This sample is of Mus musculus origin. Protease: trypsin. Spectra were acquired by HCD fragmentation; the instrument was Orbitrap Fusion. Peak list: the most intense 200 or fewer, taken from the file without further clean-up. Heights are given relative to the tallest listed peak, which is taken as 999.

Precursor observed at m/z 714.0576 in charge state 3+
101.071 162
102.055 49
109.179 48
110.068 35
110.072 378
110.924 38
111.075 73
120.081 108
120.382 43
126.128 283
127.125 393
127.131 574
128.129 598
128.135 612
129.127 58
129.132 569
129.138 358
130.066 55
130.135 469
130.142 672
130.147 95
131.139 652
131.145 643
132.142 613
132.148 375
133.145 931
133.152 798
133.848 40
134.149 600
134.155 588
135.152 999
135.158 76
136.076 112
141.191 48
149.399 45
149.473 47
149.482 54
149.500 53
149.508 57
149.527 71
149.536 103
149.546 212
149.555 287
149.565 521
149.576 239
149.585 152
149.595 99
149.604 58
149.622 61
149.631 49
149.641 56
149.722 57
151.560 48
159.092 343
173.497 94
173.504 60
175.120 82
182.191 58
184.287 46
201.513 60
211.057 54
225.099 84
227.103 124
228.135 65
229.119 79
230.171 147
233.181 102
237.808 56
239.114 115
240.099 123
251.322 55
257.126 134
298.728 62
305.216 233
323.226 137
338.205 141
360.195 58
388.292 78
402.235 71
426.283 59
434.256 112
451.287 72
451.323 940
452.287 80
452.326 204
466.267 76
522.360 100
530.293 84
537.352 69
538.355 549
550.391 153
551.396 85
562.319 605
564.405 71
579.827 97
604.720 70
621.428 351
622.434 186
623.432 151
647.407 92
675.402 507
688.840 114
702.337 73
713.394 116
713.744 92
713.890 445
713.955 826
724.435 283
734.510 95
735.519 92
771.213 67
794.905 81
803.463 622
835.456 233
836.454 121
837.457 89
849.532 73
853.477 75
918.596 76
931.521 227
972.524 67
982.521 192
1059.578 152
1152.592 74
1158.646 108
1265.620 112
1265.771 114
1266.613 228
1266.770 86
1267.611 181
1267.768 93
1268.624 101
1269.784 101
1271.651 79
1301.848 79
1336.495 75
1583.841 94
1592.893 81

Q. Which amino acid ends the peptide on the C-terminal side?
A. Lysine, K.

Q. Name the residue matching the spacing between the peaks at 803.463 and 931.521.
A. Peak-to-peak difference 128.058; matches glutamine (Q), residue mass 128.059.

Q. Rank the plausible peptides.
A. (+304.21)-EQLQQQVEEWSK(+304.21)
Reliability: high, 99%
Other candidates: n/a

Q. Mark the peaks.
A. imm. Q = 101.07, imm. E = 102.06, tag reporter = 126.13, tag reporter = 127.13, tag reporter = 127.13, tag reporter = 128.13, tag reporter = 128.14, tag reporter = 129.13, tag reporter = 129.13, tag reporter = 129.14, tag reporter = 130.14, tag reporter = 130.14, tag reporter = 130.15, tag reporter = 131.14, tag reporter = 131.15, tag reporter = 132.14, tag reporter = 132.15, tag reporter = 133.15, tag reporter = 133.15, tag reporter = 134.15, tag reporter = 134.16, tag reporter = 135.15, tag reporter = 135.16, imm. W = 159.09, whole tag = 305.22, b(1) = 434.26, y(1) = 451.32, y(1) M+1 = 452.33, y(2) = 538.36, b(2) = 562.32, a(3) = 647.41, b(3) = 675.40, y(3) = 724.44, b(4) = 803.46, y(4) = 853.48, b(5) = 931.52, y(5) = 982.52, b(6) = 1059.58, b(7) = 1158.65

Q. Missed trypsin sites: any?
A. None were missed.